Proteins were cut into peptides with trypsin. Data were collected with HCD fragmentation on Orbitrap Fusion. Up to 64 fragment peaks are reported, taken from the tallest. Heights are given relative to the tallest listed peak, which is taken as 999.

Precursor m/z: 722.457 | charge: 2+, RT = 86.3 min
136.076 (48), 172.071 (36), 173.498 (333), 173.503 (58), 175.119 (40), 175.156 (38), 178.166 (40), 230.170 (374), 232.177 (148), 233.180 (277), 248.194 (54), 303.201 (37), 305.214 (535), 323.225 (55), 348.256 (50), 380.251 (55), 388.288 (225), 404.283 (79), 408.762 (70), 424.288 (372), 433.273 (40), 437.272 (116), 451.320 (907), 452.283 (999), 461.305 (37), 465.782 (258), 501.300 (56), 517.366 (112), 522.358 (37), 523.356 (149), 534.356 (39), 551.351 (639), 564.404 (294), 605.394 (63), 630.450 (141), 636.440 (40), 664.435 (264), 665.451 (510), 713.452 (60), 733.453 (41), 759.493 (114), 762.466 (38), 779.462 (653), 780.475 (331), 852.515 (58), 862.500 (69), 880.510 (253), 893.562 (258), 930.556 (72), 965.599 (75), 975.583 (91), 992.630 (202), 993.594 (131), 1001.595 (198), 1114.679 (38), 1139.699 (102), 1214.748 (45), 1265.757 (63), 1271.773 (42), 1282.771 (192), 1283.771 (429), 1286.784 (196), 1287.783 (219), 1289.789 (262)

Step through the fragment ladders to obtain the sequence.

Precursor m/z 722.457, charge 2+, neutral mass 1442.899 Da.

y series from the C-terminal end, starting value H2O + H+ (19.018):
y1 451.320: +432.302 = K(+304.21)
y2 564.404: +113.084 = L/I
y3 665.451: +101.047 = T
y4 780.475: +115.024 = D
y5 893.562: +113.087 = L/I
y6 992.630: +99.068 = V
Delta mass, final y ion to intact peptide (MH+): 451.28 = F with the terminal +304.21

b series | from N-terminus | start H+ (1.007):
b1 452.283: +451.276 = F with the terminal +304.21
b2 551.351: +99.068 = V
b3 664.435: +113.084 = L/I
b4 779.462: +115.027 = D
b5 880.510: +101.048 = T
b6 993.594: +113.084 = L/I
Last b ion to whole peptide (MH+, less water): 432.30 = K(+304.21)

Matched peptide: [TMTpro]-FVLDTLK[TMTpro]. Calculated mass: 1442.899 Da. The ladders do not distinguish L from I.

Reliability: firm, 99%
Fragment ions: 451.32 y1, 564.40 y2, 665.45 y3, 780.48 y4, 893.56 y5, 992.63 y6, 452.28 b1, 551.35 b2, 664.44 b3, 779.46 b4, 880.51 b5, 993.59 b6, 762.47 y4-H2O, 862.50 b5-H2O, 975.58 b6-H2O, 424.29 a1, 523.36 a2, 636.44 a3, 852.52 a5, 965.60 a6, 713.45 precursor-H2O^2, 305.21 intact tag